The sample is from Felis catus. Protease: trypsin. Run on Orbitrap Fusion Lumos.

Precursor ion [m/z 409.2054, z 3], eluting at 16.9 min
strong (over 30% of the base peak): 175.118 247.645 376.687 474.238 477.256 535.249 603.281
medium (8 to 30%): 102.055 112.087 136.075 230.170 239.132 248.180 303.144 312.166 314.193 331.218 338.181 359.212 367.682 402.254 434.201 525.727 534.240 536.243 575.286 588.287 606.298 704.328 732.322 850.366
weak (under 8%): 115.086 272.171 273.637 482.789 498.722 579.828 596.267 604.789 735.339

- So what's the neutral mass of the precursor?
  1224.594 Da [(m/z − 1.00728) × 3].

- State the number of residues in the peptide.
  7 residues.

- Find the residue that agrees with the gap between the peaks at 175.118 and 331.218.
  Difference 156.100, in line with arginine (R) (residue mass 156.101).

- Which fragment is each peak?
  m/z 175.118: y1
m/z 331.218: y2
m/z 247.645: y3(2+)
m/z 312.166: y4(2+)
m/z 376.687: y5(2+)
m/z 434.201: y6(2+)
m/z 359.212: b1
m/z 474.238: b2
m/z 603.281: b3
m/z 732.322: b4
m/z 314.193: y2-17
m/z 477.256: y3-17
m/z 239.132: y3-17(2+)
m/z 606.298: y4-17
m/z 735.339: y5-17
m/z 367.682: y5-18(2+)
m/z 850.366: y6-17
m/z 575.286: a3
m/z 704.328: a4
m/z 102.055: imm E
m/z 112.087: imm R-17
m/z 136.075: imm Y
m/z 230.170: cleaved tag

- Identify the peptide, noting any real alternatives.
  [TMT6plex]-EDEEYRR
P(correct): 0.99

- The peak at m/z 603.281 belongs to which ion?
  The annotation at m/z 603.281 is b3, which stands for the first 3 residues (EDE), charge 1+.

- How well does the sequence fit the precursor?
  m/z (calc) = 409.2052; error = +0.5 ppm.

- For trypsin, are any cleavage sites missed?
  1 missed, following R6.